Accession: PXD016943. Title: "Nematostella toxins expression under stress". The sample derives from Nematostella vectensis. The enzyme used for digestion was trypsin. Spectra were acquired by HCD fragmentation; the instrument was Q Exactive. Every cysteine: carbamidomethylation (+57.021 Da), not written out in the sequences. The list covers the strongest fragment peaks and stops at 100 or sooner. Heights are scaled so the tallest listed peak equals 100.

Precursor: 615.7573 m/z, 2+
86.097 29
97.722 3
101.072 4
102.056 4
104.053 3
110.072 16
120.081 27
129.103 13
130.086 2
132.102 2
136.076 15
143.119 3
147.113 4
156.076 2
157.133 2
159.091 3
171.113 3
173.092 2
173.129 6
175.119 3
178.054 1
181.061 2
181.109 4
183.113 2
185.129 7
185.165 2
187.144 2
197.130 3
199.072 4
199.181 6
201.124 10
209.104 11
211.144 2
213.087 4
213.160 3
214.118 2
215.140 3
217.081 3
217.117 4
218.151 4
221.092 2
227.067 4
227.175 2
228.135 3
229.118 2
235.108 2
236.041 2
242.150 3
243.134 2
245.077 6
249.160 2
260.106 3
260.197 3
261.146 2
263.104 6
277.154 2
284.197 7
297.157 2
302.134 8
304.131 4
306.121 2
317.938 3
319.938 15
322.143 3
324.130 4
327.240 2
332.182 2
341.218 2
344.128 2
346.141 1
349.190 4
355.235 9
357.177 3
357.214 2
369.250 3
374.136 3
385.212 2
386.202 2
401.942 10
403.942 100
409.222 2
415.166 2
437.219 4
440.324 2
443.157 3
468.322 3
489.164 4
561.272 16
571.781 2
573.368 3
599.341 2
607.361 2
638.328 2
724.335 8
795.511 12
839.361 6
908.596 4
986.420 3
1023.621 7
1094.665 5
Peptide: EDFDYPDMAK [0.99]
Chemical formula: C54H75N11O20S; Monoisotopic mass: 1229.4911 Da; Precursor error: +7.3 ppm; Share of listed intensity explained: 26%; Backbone bonds with an ion: 7 of 9; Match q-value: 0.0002; From protein: Sterol carrier protein 2 (NEMVEDRAFT_v1g207642, A7S6P2)
Peak identities:
ion	m/z
a_1	102.06
immonium M	104.05
immonium F	120.08
y_1-H2O	129.10
y_1-NH3	130.09
immonium Y	136.08
y_1	147.11
y_2-NH3	201.12
a_2	217.08
y_2	218.15
b_2-H2O	227.07
b_2	245.08
internal PDM	344.13
y_3	349.19
b_3-H2O	374.14
internal PDMA	415.17
b_4-H2O	489.16
y_5	561.27
y_6	724.34
y_7	839.36
y_8	986.42